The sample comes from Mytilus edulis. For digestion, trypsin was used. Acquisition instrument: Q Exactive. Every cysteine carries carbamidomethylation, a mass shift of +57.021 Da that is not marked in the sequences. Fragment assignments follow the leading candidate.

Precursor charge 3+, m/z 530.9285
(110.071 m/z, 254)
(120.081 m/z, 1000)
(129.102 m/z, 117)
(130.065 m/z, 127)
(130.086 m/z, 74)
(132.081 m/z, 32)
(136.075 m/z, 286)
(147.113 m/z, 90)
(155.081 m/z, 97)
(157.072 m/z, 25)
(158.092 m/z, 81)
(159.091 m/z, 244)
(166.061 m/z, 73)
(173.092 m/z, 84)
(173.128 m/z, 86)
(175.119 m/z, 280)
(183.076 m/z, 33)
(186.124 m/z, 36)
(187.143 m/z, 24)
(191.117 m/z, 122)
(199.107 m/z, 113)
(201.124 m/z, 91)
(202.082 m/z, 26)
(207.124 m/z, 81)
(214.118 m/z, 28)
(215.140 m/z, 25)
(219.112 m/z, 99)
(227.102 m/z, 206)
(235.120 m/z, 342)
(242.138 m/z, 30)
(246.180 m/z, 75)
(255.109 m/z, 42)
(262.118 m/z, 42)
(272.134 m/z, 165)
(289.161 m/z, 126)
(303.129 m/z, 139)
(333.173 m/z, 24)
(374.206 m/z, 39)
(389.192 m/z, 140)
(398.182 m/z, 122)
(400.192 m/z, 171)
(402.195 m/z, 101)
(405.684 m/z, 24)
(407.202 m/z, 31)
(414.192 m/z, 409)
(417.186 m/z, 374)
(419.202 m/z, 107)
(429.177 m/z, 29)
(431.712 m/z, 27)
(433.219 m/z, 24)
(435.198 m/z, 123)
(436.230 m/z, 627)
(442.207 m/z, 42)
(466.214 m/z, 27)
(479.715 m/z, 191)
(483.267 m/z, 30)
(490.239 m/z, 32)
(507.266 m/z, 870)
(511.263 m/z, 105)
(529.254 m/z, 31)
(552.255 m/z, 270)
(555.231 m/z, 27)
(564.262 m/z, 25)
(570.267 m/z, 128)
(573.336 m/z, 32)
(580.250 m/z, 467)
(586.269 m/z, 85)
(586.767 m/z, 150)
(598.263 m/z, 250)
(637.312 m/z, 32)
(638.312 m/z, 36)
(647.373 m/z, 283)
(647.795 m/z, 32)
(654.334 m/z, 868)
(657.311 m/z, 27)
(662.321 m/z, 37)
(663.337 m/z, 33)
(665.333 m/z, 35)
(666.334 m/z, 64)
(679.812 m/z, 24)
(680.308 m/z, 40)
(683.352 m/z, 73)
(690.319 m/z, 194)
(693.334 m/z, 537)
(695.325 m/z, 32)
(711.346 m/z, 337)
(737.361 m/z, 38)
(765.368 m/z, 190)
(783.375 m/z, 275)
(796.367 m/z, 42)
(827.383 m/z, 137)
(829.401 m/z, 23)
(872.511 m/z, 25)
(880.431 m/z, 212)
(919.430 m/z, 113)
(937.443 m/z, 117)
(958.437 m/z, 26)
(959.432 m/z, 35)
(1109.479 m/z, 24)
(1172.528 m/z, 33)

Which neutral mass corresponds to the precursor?
The value is 1589.764 Da, the product of (m/z − 1.00728) and 3.

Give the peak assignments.
175.119 y1 | 289.161 y2 | 436.230 y3 | 507.266 y4 | 654.334 y5 | 783.375 y6 | 880.431 y7 | 435.198 b4 | 598.263 b5 | 711.346 b6 | 937.443 b8 | 158.092 y1-17 | 272.134 y2-17 | 419.202 y3-17 | 490.239 y4-17 | 637.312 y5-17 | 765.368 y6-18 | 431.712 y7-18(2+) | 638.312 y10-18(2+) | 183.076 b2-18 | 417.186 b4-18 | 580.250 b5-18 | 693.334 b6-18 | 919.430 b8-18 | 173.092 a2 | 407.202 a4 | 570.267 a5 | 683.352 a6 | 191.117 int. FA-28 | 199.107 int. PE-28 | 207.124 int. PH-28 | 219.112 int. FA | 227.102 int. PE | 235.120 int. PH | 262.118 int. FN | 374.206 int. YLP | 398.182 int. PHY | 511.263 int. PHYL | 737.361 int. PHYLPE | 110.071 imm H | 120.081 imm F | 136.075 imm Y

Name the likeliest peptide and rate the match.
{"EAPHYLPEFAFNR": "99%"}

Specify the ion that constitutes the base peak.
The signal at m/z 120.081 is annotated imm F: the immonium ion of phenylalanine.

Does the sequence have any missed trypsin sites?
Zero missed sites.

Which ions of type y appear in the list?
y1, y2, y3, y4, y5, y6 and y7.